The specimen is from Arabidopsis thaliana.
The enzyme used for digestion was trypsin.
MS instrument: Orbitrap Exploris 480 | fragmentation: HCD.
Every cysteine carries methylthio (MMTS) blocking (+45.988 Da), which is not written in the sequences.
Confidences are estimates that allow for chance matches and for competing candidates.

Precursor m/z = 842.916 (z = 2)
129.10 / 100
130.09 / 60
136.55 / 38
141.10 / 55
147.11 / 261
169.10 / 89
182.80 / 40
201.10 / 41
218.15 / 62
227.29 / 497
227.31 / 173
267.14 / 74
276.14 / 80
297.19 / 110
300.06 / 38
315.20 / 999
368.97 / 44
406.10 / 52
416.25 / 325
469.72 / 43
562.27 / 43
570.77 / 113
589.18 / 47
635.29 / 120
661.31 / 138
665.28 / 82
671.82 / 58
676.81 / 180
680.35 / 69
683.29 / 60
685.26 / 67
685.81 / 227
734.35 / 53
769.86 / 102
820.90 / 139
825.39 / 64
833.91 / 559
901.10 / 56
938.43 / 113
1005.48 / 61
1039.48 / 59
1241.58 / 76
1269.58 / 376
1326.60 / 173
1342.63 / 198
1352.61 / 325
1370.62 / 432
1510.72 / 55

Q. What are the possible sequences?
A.
#1 RKHEEEETTETPAK | fairly confident, 90%

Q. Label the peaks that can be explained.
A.
| m/z | ion |
|---|---|
| 129.10 | y1-H2O |
| 130.09 | y1-NH3 |
| 141.10 | int PA-CO |
| 147.11 | y1 |
| 169.10 | int PA |
| 218.15 | y2 |
| 297.19 | y3-H2O |
| 315.20 | y3 |
| 416.25 | y4 |
| 469.72 | b7(2+) |
| 570.77 | b9(2+) |
| 635.29 | b10(2+) |
| 676.81 | b11-H2O(2+) |
| 680.35 | b5 |
| 685.81 | b11(2+) |
| 734.35 | b12(2+) |
| 769.86 | b13(2+) |
| 833.91 | parent-H2O(2+) |
| 938.43 | b7 |
| 1005.48 | y9 |
| 1039.48 | b8 |
| 1241.58 | a10 |
| 1269.58 | b10 |
| 1342.63 | a11 |
| 1352.61 | b11-H2O |
| 1370.62 | b11 |
| 1510.72 | y13-H2O |

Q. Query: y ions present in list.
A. y1, y2, y3, y4 and y9.

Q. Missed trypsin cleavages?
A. 2: after R1 and K2.

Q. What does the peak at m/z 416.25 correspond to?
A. m/z 416.25 is labelled y4, which refers to the last 4 residues (TPAK), charge 1+.